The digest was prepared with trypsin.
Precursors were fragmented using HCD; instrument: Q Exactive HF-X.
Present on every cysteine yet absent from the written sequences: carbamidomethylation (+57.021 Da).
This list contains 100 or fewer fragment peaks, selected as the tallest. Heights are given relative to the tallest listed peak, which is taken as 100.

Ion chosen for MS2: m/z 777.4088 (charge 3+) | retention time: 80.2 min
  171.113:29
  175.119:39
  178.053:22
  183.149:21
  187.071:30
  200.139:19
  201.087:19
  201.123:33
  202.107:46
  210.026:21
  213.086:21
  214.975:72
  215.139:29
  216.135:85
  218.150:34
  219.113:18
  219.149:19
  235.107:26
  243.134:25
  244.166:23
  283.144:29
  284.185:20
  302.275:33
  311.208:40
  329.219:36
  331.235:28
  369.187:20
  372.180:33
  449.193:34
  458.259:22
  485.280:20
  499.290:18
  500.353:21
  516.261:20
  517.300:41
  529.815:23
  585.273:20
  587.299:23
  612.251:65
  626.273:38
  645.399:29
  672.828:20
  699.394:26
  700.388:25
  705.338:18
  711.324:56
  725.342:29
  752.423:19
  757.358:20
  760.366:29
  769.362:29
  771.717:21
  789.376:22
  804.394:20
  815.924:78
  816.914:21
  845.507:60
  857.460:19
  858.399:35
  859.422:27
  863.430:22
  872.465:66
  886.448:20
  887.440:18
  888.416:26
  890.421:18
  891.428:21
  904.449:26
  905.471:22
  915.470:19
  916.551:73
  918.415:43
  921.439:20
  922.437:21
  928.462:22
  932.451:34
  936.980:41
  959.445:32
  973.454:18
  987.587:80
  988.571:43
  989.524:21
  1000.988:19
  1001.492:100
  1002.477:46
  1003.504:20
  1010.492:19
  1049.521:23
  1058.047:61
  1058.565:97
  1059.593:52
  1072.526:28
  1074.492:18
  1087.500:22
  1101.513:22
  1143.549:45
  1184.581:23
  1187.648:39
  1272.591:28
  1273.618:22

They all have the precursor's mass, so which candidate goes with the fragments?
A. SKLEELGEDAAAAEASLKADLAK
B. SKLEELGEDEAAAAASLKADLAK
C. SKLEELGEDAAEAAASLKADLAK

C, sequence SKLEELGEDAAEAAASLKADLAK. Number of matched b and y ions: 20 for A, 20 for B and 23 for C.

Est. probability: 0.99
Peak labels:
m/z 200.139: y2-H2O
m/z 201.123: y2-NH3
m/z 216.135: b2
m/z 218.150: y2
m/z 311.208: b3-H2O
m/z 329.219: b3
m/z 331.235: y3
m/z 372.180: int LEE
m/z 458.259: b4
m/z 499.290: y5-H2O
m/z 517.300: y5
m/z 529.815: y11^2+
m/z 587.299: b5
m/z 645.399: y6
m/z 700.388: b6
m/z 771.717: precursor-NH3^3+
m/z 815.924: y17^2+
m/z 845.507: y8
m/z 872.465: y18^2+
m/z 886.448: b8
m/z 916.551: y9
m/z 928.462: y19-NH3^2+
m/z 936.980: y19^2+
m/z 987.587: y10
m/z 1001.492: b9
m/z 1049.521: y21-NH3^2+
m/z 1058.047: y21^2+
m/z 1072.526: b10
m/z 1143.549: b11
m/z 1187.648: y12
m/z 1272.591: b12